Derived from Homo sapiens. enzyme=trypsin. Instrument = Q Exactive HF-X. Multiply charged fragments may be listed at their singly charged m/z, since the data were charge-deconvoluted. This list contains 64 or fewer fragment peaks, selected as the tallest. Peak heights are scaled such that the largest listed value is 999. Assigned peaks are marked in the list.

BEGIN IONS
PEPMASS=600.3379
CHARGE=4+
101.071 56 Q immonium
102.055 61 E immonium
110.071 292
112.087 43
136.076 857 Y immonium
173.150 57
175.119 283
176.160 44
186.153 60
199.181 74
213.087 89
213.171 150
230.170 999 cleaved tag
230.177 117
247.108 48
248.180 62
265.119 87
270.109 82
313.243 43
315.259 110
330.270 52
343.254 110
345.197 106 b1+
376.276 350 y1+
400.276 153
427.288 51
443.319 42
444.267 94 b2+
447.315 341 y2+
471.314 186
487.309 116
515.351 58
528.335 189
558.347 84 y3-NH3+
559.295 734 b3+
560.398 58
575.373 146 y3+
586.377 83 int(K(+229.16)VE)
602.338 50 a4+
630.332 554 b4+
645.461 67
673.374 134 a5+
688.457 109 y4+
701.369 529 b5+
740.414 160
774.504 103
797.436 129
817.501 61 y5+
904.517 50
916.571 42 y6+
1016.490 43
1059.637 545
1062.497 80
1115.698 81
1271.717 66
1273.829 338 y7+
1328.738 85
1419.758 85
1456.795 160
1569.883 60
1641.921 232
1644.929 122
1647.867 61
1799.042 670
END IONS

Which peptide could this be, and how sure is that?
(+229.16)-DVDAAYM(+15.99)NK(+229.16)VELQAK(+229.16) [firm, 99%]

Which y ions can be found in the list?
y1, y2, y3, y4, y5, y6 and y7.

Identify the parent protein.
Keratin, type II cytoskeletal 6A (KRT6A, P02538), residues 273 to 287; the same sequence is also encoded elsewhere (other genes: 3).